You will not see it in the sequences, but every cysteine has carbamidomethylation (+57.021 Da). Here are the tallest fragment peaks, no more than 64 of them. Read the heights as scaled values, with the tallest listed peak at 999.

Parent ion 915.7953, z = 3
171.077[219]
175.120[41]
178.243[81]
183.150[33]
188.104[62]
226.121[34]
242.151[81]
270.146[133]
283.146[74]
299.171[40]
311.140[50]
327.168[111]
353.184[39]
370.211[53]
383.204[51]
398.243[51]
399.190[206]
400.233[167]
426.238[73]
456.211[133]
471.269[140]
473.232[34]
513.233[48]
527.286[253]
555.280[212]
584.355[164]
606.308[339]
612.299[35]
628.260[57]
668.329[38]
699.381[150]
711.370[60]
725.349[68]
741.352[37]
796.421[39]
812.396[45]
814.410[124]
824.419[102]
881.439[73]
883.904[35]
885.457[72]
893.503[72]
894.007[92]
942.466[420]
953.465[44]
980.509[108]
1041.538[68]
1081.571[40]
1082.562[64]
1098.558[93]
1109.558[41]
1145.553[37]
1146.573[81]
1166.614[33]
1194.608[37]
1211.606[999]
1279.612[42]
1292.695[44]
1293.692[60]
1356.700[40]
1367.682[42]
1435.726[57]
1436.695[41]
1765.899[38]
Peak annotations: 175.12 (y1), 400.23 (y3), 471.27 (y4), 584.36 (y5), 699.38 (y6), 814.41 (y7), 942.47 (y9), 1041.54 (y10), 1098.56 (y11), 1211.61 (y12), 606.31 (y12++), 270.15 (b3), 327.17 (b4), 426.24 (b5), 824.42 (b9), 881.44 (b10), 980.51 (b11), 1435.73 (b16), 383.20 (y3-NH3), 242.15 (a3), 299.17 (a4), 398.24 (a5), 796.42 (a9), 171.08 (internal P(ox)G), 226.12 (internal PQ), 399.19 (internal P(ox)GLD), 456.21 (internal P(ox)GLDG), 513.23 (internal P(ox)GVGAD), 555.28 (internal P(ox)GLDGV)
Peptide: GVP(ox)GVP(ox)GLDGVP(ox)GLDGVP(ox)GVGADDIAPQR (0.70); other (0.30)
Neutral mass: 2744.364 Da

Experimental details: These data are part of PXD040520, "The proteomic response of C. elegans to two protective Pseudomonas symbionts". This one is from Caenorhabditis elegans. Recorded for this sample: material: whole body; genotype: wild type; treatment: Pseudomonas lurida MYb11; time: 12 h post L4 (young adult); medium: peptone-free medium plates. The protease used was trypsin. MS instrument: Orbitrap Fusion Lumos | fragmentation: HCD.